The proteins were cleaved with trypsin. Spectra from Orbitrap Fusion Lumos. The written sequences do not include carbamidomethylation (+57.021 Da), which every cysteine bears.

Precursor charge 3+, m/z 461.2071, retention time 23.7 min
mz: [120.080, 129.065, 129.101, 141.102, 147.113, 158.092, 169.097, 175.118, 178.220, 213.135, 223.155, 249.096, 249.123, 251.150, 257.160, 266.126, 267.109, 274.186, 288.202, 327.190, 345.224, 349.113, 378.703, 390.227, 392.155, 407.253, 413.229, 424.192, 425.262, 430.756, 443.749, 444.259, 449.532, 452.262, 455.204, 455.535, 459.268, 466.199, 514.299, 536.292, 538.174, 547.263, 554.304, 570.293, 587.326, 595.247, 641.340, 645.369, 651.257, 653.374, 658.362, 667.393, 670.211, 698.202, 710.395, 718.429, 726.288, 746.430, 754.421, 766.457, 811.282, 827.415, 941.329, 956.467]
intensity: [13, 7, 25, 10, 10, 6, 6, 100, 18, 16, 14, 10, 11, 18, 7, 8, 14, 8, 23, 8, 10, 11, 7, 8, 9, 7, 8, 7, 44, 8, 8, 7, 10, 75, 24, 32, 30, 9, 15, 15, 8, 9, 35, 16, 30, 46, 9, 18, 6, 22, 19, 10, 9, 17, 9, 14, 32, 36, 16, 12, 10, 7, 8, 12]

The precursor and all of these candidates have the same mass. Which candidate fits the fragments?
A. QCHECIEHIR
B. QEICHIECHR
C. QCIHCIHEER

A, sequence QCHECIEHIR.

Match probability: 0.99
Fragment matches: [(158.092, "y1-NH3+"), (175.118, "y1+"), (213.135, "y3++"), (288.202, "y2+"), (349.113, "b5-H2O++"), (407.253, "y3-H2O+"), (425.262, "y3+"), (455.204, "p-H2O+++"), (455.535, "p-NH3+++"), (536.292, "y4-H2O+"), (538.174, "b4-NH3+"), (547.263, "y8++"), (554.304, "y4+"), (595.247, "b9-H2O++"), (667.393, "y5+"), (698.202, "b5-NH3+"), (811.282, "b6-NH3+"), (827.415, "y6+"), (956.467, "y7+")]